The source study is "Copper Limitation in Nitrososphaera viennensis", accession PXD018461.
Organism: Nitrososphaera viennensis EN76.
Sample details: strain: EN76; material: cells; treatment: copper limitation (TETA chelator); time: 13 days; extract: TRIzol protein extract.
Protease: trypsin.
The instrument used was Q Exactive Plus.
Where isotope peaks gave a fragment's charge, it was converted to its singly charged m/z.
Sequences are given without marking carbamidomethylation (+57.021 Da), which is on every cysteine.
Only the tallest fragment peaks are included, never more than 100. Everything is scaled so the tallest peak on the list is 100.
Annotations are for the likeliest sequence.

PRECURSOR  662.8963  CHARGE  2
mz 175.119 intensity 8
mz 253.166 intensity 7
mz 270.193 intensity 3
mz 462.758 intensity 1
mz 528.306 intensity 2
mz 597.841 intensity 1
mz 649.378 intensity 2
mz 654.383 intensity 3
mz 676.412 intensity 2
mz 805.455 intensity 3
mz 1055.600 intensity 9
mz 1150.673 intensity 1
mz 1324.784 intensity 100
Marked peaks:
  175.12 y1
  253.17 b2-NH3
  270.19 b2
  462.76 b7²⁺
  528.31 y8²⁺
  597.84 y9-NH3²⁺
  649.38 b5
  654.38 parent-NH3²⁺
  676.41 y5
  805.46 y6
  1055.60 y8
  1150.67 b9
  1324.78 parent
Candidate: IRHIEFQLLR
P(correct): 99%
Error: +0.4 ppm | Matched intensity: 100% | Cleavages seen: 5 of 9 | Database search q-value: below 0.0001 | Protein match: Acetyl-CoA/propionyl-CoA carboxylase, biotin carboxylation subunit (accC, A0A060HJZ9) | Residues: 209-218 | Residues the ladder does not order: I1-R2, H3-I4, F6-Q7